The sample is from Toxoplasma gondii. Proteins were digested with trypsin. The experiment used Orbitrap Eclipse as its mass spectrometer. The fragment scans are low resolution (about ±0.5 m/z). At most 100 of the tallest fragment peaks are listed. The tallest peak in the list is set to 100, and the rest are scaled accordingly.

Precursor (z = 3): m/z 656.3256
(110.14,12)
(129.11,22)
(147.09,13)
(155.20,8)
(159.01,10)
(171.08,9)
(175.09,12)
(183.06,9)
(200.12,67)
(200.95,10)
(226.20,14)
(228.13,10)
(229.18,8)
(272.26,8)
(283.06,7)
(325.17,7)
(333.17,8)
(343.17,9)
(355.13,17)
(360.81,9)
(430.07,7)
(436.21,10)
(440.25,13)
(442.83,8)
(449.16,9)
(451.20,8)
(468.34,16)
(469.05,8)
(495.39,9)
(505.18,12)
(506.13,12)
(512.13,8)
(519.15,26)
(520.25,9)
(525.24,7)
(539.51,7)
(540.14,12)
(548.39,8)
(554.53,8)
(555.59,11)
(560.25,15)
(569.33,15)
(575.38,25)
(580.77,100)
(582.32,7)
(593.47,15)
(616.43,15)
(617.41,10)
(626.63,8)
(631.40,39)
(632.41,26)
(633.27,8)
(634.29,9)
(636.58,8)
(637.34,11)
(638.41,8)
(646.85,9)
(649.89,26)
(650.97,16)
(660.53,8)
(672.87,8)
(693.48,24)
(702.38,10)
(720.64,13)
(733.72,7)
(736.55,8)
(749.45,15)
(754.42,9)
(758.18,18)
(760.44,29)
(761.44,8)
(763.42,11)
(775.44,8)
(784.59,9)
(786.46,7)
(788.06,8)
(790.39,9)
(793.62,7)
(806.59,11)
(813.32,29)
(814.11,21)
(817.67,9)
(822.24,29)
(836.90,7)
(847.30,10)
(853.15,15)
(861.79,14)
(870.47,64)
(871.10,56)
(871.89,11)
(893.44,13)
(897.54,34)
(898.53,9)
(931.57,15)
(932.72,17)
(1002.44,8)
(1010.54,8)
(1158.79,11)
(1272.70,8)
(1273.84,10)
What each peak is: y1 (175.09), y5 (560.25), y6 (631.40), y7 (760.44), y8 (897.54), y8²⁺ (449.16), y9 (1010.54), y11 (1272.70), y12²⁺ (693.48), y13²⁺ (758.18), y14²⁺ (822.24), y15²⁺ (870.47), y15³⁺ (580.77), b2 (228.13), b3 (325.17), b5 (582.32), b14-H2O²⁺ (788.06), a2 (200.12), immonium H (110.14), y7 13C (761.44), y8 13C (898.53)
Possible sequences:
1. NLPQEIDFLHEAANAER (99%)
Calculated monoisotopic mass: 1965.9545 Da
Matched intensity: 35%
Cleavages seen: 11 of 16
From protein: ABC1 family protein (TGME49_202160, S8F9D6)
Species: Toxoplasma gondii
Observed mass: 1965.955 Da
Order not fixed by the main ion series: N1-L2, D7-F8, A13-E16